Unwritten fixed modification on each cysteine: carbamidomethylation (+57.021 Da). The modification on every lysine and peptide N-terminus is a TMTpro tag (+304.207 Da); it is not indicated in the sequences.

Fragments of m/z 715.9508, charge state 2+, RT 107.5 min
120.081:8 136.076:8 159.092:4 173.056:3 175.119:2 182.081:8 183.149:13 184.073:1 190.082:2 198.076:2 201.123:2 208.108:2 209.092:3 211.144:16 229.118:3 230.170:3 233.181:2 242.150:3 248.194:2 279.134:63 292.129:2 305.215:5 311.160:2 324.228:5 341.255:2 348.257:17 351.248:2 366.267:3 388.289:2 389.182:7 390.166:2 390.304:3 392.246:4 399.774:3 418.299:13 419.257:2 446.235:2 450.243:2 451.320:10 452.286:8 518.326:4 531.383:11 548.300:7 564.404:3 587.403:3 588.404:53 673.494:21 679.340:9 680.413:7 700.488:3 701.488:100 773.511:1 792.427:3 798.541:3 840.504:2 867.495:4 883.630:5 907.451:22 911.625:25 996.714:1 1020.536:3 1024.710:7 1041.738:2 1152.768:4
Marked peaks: imm(Y) at 136.076; y1 at 182.081; internal-IP-28 at 183.149; internal-IP at 211.144; internal-LQ at 242.150; y2 at 279.134; whole tag at 305.215; internal-IPL at 324.228; y3-18 at 389.182; y3-17 at 390.166; a1 at 390.304; b1 at 418.299; internal-PLLQ at 452.286; b2 at 531.383; b3 at 588.404; a4 at 673.494; b4 at 701.488; b5 at 798.541; a6 at 883.630; b6 at 911.625; a7 at 996.714; b7 at 1024.710; b8 at 1152.768
Peptide matches:
- LLGIPLLQPY 0.99
Theoretical neutral mass: 1429.8869 Da
Explained intensity: 70%
Bonds covered: 9 of 9
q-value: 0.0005
Protein's organism: Rattus norvegicus
Order not fixed by the main ion series: none

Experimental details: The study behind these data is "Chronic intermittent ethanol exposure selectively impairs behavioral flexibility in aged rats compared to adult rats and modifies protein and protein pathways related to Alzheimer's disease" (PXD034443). organism=Rattus norvegicus. The sample: material: hippocampus; time: aged (70 weeks old at start); tmt mix: ethanol gavage and water gavage rats; fraction: 4. The proteins were cleaved with trypsin. For these measurements the instrument was Q Exactive HF.